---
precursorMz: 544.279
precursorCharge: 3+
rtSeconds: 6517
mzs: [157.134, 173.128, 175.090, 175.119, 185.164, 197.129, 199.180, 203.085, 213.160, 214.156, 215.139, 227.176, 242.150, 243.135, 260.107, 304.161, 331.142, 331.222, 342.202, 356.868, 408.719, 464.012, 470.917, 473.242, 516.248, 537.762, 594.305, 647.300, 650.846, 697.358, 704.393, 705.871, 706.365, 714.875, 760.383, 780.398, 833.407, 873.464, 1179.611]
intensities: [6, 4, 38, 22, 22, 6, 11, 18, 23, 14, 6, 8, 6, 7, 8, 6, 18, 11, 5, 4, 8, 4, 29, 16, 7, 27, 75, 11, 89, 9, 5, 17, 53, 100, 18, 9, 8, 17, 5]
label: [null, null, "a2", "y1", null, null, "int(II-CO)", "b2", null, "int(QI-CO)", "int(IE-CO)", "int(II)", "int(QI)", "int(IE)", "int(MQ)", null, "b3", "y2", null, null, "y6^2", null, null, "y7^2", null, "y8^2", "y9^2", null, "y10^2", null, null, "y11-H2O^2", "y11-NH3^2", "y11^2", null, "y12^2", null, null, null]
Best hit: AMQIIEELENERR
Confidence: 99%
Next best: nothing close
Modifications: none; Calculated monoisotopic mass: 1629.8145 Da; Intensity explained: 75%; Cleavages seen: 9 of 12; Observed mass: 1629.815 Da

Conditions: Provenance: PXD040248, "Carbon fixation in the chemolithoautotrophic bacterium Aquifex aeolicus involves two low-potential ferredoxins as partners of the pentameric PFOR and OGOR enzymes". Taxonomy: Aquifex aeolicus. Digestion: trypsin. Which instrument and fragmentation? Q Exactive and HCD.